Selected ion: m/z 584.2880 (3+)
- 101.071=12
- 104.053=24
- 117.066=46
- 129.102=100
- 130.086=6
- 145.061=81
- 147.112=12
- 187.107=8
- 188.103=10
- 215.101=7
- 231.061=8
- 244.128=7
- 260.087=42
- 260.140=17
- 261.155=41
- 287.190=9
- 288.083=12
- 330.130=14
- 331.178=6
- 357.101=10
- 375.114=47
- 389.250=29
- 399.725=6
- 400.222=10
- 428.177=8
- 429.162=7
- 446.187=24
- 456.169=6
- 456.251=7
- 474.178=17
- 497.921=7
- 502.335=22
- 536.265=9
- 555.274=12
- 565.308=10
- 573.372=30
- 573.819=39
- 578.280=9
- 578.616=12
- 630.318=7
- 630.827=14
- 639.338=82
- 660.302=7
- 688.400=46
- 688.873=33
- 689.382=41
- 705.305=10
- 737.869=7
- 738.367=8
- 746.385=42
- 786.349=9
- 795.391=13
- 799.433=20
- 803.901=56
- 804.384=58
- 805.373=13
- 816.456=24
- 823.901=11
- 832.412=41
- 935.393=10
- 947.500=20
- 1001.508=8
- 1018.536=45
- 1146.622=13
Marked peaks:
- 147.112: y1 +K
- 261.155: y2 +N
- 389.250: y3 +K
- 502.335: y4 +L
- 573.372: y5 +A
- 287.190: y5^2+
- 688.400: y6 +D
- 816.456: y7 +Q
- 947.500: y8 +M
- 1018.536: y9 +A
- 1146.622: y10 +K
- 573.819: y10^2+
- 639.338: y11^2+ +M
- 688.873: y12^2+ +V
- 746.385: y13^2+ +D
- 803.901: y14^2+ +D
- 536.265: y14^3+
- 832.412: y15^2+ +G
- 555.274: y15^3+
- 145.061: b2 +SG
- 260.087: b3 +D
- 375.114: b4 +D
- 474.178: b5 +V
- 935.393: b9
- 129.102: y1-H2O
- 130.086: y1-NH3
- 244.128: y2-NH3
- 799.433: y7-NH3
- 399.725: y7-H2O^2+
- 400.222: y7-NH3^2+
- 1001.508: y9-NH3
- 565.308: y10-NH3^2+
- 630.827: y11-NH3^2+
- 737.869: y13-NH3^2+
- 795.391: y14-NH3^2+
- 823.901: y15-NH3^2+
- 357.101: b4-H2O
- 456.169: b5-H2O
- 786.349: b8-H2O
- 117.066: a2
- 446.187: a5
- 578.280: parent-H2O^3+
- 578.616: parent-NH3^3+
- 187.107: int. DV-CO
- 215.101: int. DV
- 231.061: int. DD
- 260.140: int. MK
- 288.083: int. GDD
- 330.130: int. DDV
- 331.178: int. MKA
- 101.071: imm(Q)
- 104.053: imm(M)
- 738.367: y13-NH3^2+ iso1
Proposed sequence: SGDDVMKAMQDALKNK - secure, 99%
PTMs: none; Molecular formula: C71H123N21O26S2; Mass error: +1.8 ppm; Share of listed intensity explained: 88%; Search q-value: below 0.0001; Protein match: Thioredoxin domain (Amuc_0147, B2ULU7); Observed mass: 1749.842 Da; Stretches of unproven order: none

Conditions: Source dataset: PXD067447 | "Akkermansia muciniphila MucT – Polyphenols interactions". The sample originates from Akkermansia muciniphila ATCC BAA-835. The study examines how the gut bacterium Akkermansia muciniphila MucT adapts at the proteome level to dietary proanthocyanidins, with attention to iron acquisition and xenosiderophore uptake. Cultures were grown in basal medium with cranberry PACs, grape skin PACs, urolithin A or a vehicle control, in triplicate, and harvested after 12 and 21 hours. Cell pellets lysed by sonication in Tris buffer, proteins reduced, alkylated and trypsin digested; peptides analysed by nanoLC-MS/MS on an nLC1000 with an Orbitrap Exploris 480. Recorded for this sample: strain: MucT (ATCC BAA-835); material: cells; medium: basal medium; treatment: vehicle control; time: 21 h. Protein digestion was performed with trypsin. Instrument used: Orbitrap Exploris 480. Fragmentation used: HCD.